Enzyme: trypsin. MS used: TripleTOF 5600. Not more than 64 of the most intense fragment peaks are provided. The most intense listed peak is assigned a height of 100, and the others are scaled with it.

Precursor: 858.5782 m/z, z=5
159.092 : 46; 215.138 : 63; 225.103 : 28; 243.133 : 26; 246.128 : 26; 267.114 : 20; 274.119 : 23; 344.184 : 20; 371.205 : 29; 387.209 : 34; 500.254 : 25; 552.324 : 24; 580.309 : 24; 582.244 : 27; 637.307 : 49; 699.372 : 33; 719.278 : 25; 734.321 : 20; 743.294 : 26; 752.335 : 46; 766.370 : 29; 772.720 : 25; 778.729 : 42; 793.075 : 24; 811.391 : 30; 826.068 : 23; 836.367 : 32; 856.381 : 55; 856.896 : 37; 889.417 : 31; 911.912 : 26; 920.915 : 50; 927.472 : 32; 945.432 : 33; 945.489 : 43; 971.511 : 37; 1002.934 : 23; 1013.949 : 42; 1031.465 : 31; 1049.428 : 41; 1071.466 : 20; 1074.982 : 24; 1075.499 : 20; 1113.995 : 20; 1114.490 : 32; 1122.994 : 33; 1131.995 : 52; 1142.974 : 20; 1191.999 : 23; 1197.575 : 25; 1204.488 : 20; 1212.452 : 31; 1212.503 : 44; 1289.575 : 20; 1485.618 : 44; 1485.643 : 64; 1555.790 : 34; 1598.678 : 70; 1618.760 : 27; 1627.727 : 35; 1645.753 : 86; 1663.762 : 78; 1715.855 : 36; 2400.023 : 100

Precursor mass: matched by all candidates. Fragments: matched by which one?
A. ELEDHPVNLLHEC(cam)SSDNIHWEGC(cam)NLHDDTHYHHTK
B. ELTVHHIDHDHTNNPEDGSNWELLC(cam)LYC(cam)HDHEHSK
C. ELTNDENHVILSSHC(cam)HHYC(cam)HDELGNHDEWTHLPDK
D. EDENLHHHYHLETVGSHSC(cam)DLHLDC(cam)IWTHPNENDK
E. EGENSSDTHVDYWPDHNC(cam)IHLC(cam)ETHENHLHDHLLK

Best fit: B
Matching b and y ions: 1 for A, 26 for B, 2 for C, 0 for D and 0 for E.

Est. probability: 0.99
Explained peaks:
y19: 2400.023
b14-H2O: 1645.753
b14: 1663.762
y12: 1598.678
a2: 215.138
y13++: 856.381
b20++: 1131.995
y14++: 920.915
y5: 637.307
immonium W: 159.092
y6: 752.335
y9: 1212.503
y11: 1485.618
b8: 945.489
y15++: 1013.949
y8: 1049.428
internal LLC(cam): 387.209
b20-H2O++: 1122.994
b16++: 945.432
b8-H2O: 927.472
y17++: 1114.490
b18++: 1031.465
y3: 371.205
b13-H2O++: 766.370
y11++: 743.294
b2: 243.133
y14-H2O++: 911.912
y4: 500.254
b10: 1197.575
b5: 580.309
b19++: 1074.982
b17++: 1002.934
y19-NH3++: 1191.999
y6-H2O: 734.321
b22++: 1289.575
b3: 344.184